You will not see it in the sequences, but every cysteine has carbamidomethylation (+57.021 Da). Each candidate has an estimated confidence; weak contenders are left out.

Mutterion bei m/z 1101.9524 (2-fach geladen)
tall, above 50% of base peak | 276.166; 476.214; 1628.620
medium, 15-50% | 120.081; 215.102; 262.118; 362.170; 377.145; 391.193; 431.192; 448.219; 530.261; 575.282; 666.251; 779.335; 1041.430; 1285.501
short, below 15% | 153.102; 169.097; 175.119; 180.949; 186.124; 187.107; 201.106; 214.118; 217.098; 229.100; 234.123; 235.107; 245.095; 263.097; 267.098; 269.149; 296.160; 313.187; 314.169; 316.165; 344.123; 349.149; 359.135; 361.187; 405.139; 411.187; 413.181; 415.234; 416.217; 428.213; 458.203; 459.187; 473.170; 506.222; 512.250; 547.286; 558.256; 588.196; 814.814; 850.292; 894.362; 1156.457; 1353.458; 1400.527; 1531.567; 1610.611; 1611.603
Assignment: VDFNVPMDEDFDICDDTR
P(correct): 99%
Mods: only the fixed ones
Formula: C92H135N23O36S2
Error: +1.0 ppm
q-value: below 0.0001
Protein: Phosphoglycerate kinase (pgk, A0AAI8MM31)
Protein positions: 29-46
Measured neutral mass: 2201.890 Da
Interpreted peaks: 120.081 imm(F) | 175.119 y1 | 186.124 int. NV-CO | 187.107 a2 | 201.106 int. PM-CO | 214.118 int. NV | 215.102 b2 | 229.100 int. PM | 234.123 int. FN-CO | 262.118 int. FN | 276.166 y2 | 361.187 int. FNV | 362.170 b3 | 377.145 int. DFN | 391.193 y3 | 448.219 a4 | 458.203 b4-H2O | 459.187 b4-NH3 | 473.170 int. PMDE | 476.214 b4 | 506.222 y4 | 547.286 a5 | 558.256 b5-NH3 | 575.282 b5 | 588.196 int. PMDED | 666.251 y5 | 779.335 y6 | 814.814 y13^2 | 894.362 y7 | 1041.430 y8 | 1156.457 y9 | 1285.501 y10 | 1400.527 y11 | 1531.567 y12 | 1610.611 y13-H2O | 1611.603 y13-NH3 | 1628.620 y13

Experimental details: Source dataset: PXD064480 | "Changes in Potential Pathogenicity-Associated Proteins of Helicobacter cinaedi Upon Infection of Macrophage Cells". The sample derives from Helicobacter cinaedi CCUG 18818 = ATCC BAA-847. Experimental condition: strain: ATCC BAA-847. The peptides come from proteins digested with trypsin. MS instrument: Q Exactive HF.